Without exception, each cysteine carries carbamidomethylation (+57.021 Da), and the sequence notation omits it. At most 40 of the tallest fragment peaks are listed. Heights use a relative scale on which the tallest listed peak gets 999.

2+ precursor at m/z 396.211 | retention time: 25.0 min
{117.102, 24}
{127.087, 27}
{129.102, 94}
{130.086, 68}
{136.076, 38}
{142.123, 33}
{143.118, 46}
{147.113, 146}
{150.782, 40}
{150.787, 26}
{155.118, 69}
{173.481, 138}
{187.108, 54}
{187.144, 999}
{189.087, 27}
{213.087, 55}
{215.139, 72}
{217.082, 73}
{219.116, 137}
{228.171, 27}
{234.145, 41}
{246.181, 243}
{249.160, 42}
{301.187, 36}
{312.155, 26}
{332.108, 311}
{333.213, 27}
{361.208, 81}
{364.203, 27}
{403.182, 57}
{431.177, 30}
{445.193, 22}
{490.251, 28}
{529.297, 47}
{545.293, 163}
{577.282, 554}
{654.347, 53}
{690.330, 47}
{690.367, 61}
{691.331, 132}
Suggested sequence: TLSEDVK
ID confidence: 0.99
Matched intensity: 67% | Backbone bonds with an ion: 6 of 6 | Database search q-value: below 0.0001 | Protein's organism: Chlamydomonas reinhardtii
Peak assignments: 187.144 -> a2+, 577.282 -> y5+, 332.108 -> int SED, 246.181 -> y2+, 147.113 -> y1+, 129.102 -> y1-H2O+, 361.208 -> y3+, 217.082 -> int SE, 215.139 -> b2+, 130.086 -> y1-NH3+, 690.367 -> y6+, 431.177 -> int SEDV, 490.251 -> y4+, 228.171 -> y2-H2O+, 189.087 -> int SE-CO, 445.193 -> int LSED

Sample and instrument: The sample originates from Chlamydomonas reinhardtii. Soluble secretome of mating Chlamydomonas reinhardtii gametes (plus and minus mixed) was analysed to find proteases and cleaved extracellular matrix proteins such as pherophorins. Proteins were fractionated by SDS-PAGE gel slices and identified by LC-MS/MS. Runs are replicate secretome preparations without a comparison between conditions. Recorded for this sample: material: soluble secretome of mating gametes; extract: SDS-PAGE gel slice, tryptic digest. Proteins were cut into peptides with trypsin. Fragmentation by HCD; spectra measured on Orbitrap Fusion.